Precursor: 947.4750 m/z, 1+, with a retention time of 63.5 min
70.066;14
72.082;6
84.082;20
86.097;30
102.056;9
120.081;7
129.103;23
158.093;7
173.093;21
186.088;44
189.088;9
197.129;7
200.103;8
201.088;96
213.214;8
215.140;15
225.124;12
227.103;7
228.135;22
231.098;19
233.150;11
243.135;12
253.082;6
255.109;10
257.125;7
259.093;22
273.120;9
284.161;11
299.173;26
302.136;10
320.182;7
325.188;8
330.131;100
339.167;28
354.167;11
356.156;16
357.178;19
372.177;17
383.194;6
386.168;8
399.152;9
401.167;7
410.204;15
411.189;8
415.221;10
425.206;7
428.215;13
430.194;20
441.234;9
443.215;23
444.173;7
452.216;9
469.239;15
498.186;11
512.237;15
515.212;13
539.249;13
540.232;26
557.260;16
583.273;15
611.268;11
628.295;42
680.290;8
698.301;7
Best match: AEELNASTL - 99%
PTMs: none
Calculated monoisotopic mass: 946.4607 Da
Precursor error: +7.4 ppm
Matched intensity: 56%
Bond coverage: 6 of 8
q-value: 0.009
Species: Homo sapiens
Measured neutral mass: 946.468 Da
Matched peaks: 233.15 -> y2; 320.18 -> y3; 201.09 -> b2; 330.13 -> b3; 443.22 -> b4; 557.26 -> b5; 628.30 -> b6; 215.14 -> y2-H2O; 425.21 -> b4-H2O; 539.25 -> b5-H2O; 540.23 -> b5-NH3; 611.27 -> b6-NH3; 698.30 -> b7-NH3; 173.09 -> a2; 302.14 -> a3; 415.22 -> a4; 255.11 -> internal-NAS-H2O; 273.12 -> internal-NAS; 299.17 -> internal-LNA; 339.17 -> internal-ELN-H2O; 354.17 -> internal-EEL-H2O; 357.18 -> internal-ELN; 372.18 -> internal-EEL; 428.22 -> internal-ELNA; 86.10 -> Imm-L/I; 102.06 -> Imm-E

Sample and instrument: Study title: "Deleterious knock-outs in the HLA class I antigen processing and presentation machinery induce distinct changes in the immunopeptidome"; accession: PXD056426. This sample is of Homo sapiens origin. The peptides under study were measured in the absence of a protease digestion step. Fragmentation was carried out by HCD, with Q Exactive HF as the instrument.